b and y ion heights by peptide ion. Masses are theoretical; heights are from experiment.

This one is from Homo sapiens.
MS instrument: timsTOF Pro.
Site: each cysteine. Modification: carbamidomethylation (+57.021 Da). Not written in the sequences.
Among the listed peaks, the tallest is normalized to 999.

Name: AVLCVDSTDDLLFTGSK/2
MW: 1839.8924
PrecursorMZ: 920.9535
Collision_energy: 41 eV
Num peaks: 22
234.145 631 y2
284.197 506 b3
291.166 440 y3
392.214 717 y4
444.228 585 b4
539.282 762 y5
543.296 329 b5
652.366 999 y6
658.323 388 b6
745.355 171 b7
765.451 368 y7
846.403 348 b8
880.477 434 y8
995.504 368 y9
1096.552 434 y10
1183.584 519 y11
1189.541 289 b11
1298.611 335 y12
1302.625 138 b12
1397.679 230 y13
1557.710 184 y14
1670.794 361 y15

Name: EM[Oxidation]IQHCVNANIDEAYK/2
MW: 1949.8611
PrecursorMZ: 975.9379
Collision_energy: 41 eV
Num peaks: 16
310.176 983 y2
381.213 768 y3
390.169 215 b3
510.256 999 y4
625.283 891 y5
655.287 768 b5
738.367 154 y6
815.317 154 b6
914.386 169 b7
1028.429 676 b8
1037.490 938 y9
1099.466 446 b9
1136.558 169 y10
1296.589 415 y11
1326.593 722 b11
1570.662 169 b13

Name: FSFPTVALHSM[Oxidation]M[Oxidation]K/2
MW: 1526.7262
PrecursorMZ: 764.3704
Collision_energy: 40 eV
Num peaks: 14
235.108 856 b2
294.148 491 y2
441.184 444 y3
479.229 682 b4
528.216 983 y4
665.275 904 y5
679.345 840 b6
750.382 729 b7
778.359 999 y6
849.396 206 y7
948.464 380 y8
1049.512 682 y9
1087.557 824 b10
1146.565 571 y10

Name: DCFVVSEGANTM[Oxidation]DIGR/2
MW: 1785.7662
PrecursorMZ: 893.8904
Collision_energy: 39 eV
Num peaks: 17
232.140 677 y2
276.065 408 b2
345.224 591 y3
423.133 999 b3
460.251 269 y4
522.202 924 b4
607.287 516 y5
621.270 935 b5
708.302 580 b6
708.334 505 y6
822.377 526 y7
893.415 505 y8
894.366 569 b8
950.436 569 y9
1079.479 430 y10
1166.511 677 y11
1265.579 322 y12

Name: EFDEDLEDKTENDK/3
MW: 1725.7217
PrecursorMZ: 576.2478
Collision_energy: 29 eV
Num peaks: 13
367.688 679 y6++
376.183 546 y3
505.225 227 y4
546.264 463 y9++
603.778 803 y10++
606.273 402 y5
668.299 360 y11++
725.813 309 y12++
734.368 618 y6
749.299 865 b6
849.395 669 y7
978.437 999 y8
1206.548 299 y10

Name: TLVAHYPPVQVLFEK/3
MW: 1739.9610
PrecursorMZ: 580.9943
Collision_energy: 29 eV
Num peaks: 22
276.155 192 y2
314.207 318 b3
391.713 747 b7++
423.224 637 y3
440.240 437 b8++
489.774 762 b9++
522.303 614 b5
528.808 437 y9++
536.308 548 y4
553.803 377 b10++
635.376 999 y5
678.869 733 y11++
685.367 370 b6
714.388 377 y12++
763.435 518 y6
763.922 496 y13++
782.420 289 b7
862.503 511 y7
978.541 311 b9
1056.609 488 y9
1106.599 407 b10
1219.672 170 y10

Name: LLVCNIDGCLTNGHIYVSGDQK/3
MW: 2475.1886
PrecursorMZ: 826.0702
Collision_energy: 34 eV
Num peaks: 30
227.175 313 b2
275.171 910 y2
326.244 507 b3
390.198 574 y3
447.220 306 y4
486.274 388 b4
534.252 380 y5
552.278 432 y10++
600.317 522 b5
633.320 418 y6
659.823 388 y12++
713.401 492 b6
784.371 522 b14++
796.380 306 y14++
796.384 574 y7
824.891 567 y15++
882.404 969 y16++
885.450 201 b8
909.468 268 y8
938.947 999 y17++
995.968 760 y18++
1045.480 597 b9
1046.526 418 y9
1075.983 186 y19++
1101.520 268 b20++
1125.518 82 y20++
1158.565 186 b10
1165.549 432 b21++
1182.060 328 y21++
1217.591 268 y11

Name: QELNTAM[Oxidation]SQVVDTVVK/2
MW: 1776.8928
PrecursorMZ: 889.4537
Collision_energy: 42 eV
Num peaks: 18
246.181 629 y2
258.108 759 b2
345.250 379 y3
371.193 999 b3
446.297 592 y4
485.235 888 b4
561.324 620 y5
657.320 462 b6
660.393 472 y6
759.461 684 y7
804.356 240 b7
887.520 305 y8
974.552 814 y9
1019.446 601 b9
1118.515 416 b10
1121.587 583 y10
1192.624 509 y11
1293.672 601 y12

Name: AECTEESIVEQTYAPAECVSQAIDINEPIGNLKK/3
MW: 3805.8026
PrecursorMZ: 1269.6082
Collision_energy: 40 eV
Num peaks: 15
620.848 999 y11++
712.909 495 y13++
720.250 650 b6
776.938 727 y14++
807.283 388 b7
920.367 349 b8
1019.435 640 b9
1098.570 514 y20++
1125.663 437 y10
1148.478 107 b10
1215.620 659 y22++
1330.173 495 y24++
1394.695 534 y25++
1444.229 407 y26++
1611.684 291 b14

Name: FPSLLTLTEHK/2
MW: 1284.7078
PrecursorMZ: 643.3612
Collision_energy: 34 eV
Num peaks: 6
284.172 689 y2
332.160 947 b3
514.262 689 y4
728.394 999 y6
841.478 964 y7
1041.594 810 y9

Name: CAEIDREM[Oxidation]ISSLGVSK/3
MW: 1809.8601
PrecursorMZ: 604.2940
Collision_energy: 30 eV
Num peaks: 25
232.075 466 b2
234.145 553 y2
361.118 646 b3
390.235 833 y4
469.255 413 y9++
503.319 326 y5
511.208 533 b8++
567.750 360 b9++
589.229 473 b5
590.351 333 y6
611.266 173 b10++
611.827 539 y11++
654.782 653 b11++
669.340 699 y12++
677.383 366 y7
725.882 799 y13++
745.330 80 b6
789.369 386 b14++
790.403 999 y14++
790.467 146 y8
825.922 793 y15++
874.372 433 b7
1021.408 266 b8
1066.545 166 y10
1221.524 140 b10